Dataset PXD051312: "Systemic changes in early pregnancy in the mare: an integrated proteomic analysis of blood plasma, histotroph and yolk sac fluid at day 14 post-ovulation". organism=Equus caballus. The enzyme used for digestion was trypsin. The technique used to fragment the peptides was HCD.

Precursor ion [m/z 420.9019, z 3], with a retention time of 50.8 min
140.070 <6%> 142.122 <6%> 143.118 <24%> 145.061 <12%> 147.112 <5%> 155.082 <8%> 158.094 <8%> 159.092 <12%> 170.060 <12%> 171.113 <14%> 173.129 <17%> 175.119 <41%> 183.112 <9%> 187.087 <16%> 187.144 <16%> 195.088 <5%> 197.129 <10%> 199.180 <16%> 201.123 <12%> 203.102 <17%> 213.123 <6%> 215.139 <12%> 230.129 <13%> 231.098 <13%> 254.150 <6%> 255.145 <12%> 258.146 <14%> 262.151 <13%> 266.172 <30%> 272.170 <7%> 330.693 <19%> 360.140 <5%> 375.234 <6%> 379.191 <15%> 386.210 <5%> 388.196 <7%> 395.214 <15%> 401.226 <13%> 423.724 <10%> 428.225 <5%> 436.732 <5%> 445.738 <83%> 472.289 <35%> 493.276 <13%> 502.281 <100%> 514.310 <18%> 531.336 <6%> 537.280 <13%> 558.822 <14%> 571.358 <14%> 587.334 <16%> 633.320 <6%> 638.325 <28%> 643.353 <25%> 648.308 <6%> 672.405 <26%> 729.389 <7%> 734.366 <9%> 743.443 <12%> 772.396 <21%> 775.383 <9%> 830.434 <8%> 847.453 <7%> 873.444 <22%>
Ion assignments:
143.118 int. GL-CO
145.061 b2
158.094 y1-NH3
171.113 int. GL
175.119 y1
187.144 int. LT-CO
197.129 int. LT-H2O
203.102 int. TE-CO
215.139 int. LT
231.098 int. TE
258.146 b3
262.151 y2
266.172 y4++
330.693 y5++
360.140 int. TEE
386.210 y6-H2O++
395.214 y6++
401.226 y3-NH3
436.732 y7-H2O++
445.738 y7++
493.276 y8-H2O++
502.281 y8++
514.310 y4-NH3
531.336 y4
558.822 y9++
587.334 y10++
643.353 y5-NH3
772.396 y6-NH3
873.444 y7-NH3
ID: SGLLTEEIRSR (confidence 0.99)
Mods: none; Mass error: +0.4 ppm; Bonds covered: 9 of 10; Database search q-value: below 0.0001; Protein match: Alpha-2-macroglobulin like 1 (A2ML1, F6YA47); Stretches of unproven order: I8-R9